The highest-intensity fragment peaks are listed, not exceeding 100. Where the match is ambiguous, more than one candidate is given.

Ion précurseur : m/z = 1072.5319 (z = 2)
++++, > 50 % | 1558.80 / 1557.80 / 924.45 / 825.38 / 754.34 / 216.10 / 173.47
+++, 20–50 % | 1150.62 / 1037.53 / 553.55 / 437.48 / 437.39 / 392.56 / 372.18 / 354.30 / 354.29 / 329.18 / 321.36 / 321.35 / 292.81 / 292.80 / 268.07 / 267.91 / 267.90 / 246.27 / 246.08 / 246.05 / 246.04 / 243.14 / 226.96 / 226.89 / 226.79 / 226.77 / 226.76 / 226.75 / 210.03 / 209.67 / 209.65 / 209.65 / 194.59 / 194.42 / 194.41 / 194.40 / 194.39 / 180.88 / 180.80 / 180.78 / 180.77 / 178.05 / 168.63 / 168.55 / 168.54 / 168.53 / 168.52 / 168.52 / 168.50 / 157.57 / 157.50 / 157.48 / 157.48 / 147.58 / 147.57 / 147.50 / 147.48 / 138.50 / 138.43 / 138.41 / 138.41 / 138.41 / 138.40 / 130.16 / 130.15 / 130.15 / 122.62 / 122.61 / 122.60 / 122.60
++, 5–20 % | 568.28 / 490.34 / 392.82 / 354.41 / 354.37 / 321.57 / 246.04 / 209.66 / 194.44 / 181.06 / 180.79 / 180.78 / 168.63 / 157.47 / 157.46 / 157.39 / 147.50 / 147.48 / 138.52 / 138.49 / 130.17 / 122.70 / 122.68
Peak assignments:
y5 568.28
y7 754.34
y8 825.38
y9 924.45
y10 1037.53
y11 1150.62
y14 1557.80
b2 216.10
b3 329.18
y14 13C 1558.80
Best candidate: SQLEEPFYLLVAGEYNSGK 99%
PTMs: none | Formula: C98H146N22O32 | Theoretical neutral mass: 2143.0474 Da | Source protein: Conserved hypopethical protein (KsCSTR_15790, Q1Q1P4) | Residues: 45-63 | Taxon: Kuenenia stuttgartiensis | Measured neutral mass: 2143.049 Da | Order taken from the database: S1-Q2, P6-Y8, G13-E14, Y15-K19

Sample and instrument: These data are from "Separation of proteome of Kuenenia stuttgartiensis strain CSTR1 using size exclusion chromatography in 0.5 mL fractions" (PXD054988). The sample was prepared from Candidatus Kuenenia stuttgartensis. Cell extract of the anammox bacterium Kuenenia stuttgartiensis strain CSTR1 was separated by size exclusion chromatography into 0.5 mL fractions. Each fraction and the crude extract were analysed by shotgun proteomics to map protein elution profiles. Digestion of the proteins employed trypsin. Tandem mass spectra were obtained on Orbitrap Fusion by means of HCD fragmentation.